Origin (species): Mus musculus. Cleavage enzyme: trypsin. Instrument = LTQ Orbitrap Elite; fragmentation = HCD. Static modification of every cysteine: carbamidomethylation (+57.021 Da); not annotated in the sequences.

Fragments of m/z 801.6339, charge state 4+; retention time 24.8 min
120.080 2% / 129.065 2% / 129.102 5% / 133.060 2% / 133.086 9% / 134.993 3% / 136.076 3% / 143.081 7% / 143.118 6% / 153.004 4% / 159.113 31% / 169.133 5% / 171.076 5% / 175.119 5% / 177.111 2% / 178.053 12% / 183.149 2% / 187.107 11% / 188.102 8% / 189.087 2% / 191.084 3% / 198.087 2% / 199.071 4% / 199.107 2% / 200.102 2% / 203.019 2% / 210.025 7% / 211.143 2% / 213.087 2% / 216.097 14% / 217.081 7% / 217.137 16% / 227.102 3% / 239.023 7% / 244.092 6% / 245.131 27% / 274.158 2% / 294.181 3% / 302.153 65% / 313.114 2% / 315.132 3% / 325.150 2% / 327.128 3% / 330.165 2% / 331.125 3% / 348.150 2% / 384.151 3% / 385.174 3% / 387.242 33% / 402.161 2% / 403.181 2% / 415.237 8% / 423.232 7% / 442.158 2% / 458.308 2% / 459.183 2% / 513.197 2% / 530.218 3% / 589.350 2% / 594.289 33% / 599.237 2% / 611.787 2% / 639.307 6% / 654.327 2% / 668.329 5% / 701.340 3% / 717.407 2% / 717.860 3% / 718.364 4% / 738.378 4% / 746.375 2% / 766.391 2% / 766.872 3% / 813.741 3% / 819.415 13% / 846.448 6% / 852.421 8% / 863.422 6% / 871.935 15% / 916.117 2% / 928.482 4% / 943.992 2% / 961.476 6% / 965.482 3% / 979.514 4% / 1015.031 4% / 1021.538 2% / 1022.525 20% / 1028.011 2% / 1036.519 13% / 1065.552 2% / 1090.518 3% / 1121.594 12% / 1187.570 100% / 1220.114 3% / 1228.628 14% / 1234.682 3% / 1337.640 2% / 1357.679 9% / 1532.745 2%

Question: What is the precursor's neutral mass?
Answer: It is 3202.506 Da, since (m/z − 1.00728) × 4 gives that value.

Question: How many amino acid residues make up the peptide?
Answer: It contains 29 residues.

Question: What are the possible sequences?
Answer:
- NTDQASMPDNTAAQKVCHLVGINVTDFTR | 0.99

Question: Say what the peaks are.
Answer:
120.08: immonium F
175.12: y1
188.10: a2
198.09: b2-H2O
199.07: b2-NH3
216.10: b2
313.11: b3-H2O
315.13: int DQA
327.13: int PDN
331.13: b3
402.16: int DQAS
423.23: y3
442.16: b4-NH3
459.18: b4
513.20: b5-NH3
530.22: b5
599.24: b6-H2O
639.31: y5
738.38: y6
766.39: y13^2
819.42: y22^3
852.42: y7
943.99: y16^2
979.51: y17^2
1015.03: y18^2
1022.53: y9
1065.55: y19^2
1121.59: y10
1220.11: y22-NH3^2
1228.63: y22^2
1234.68: y11
1337.64: y24^2
Likely interfering peptide: IMGIPEDEQMGLLR [z=2] - b2 245.13, b3 302.15, b4 415.24, y4 458.31, y5 589.35, y6 717.41, y7 846.45, y8 961.48, y9 1090.52, y10 1187.57, y12 1357.68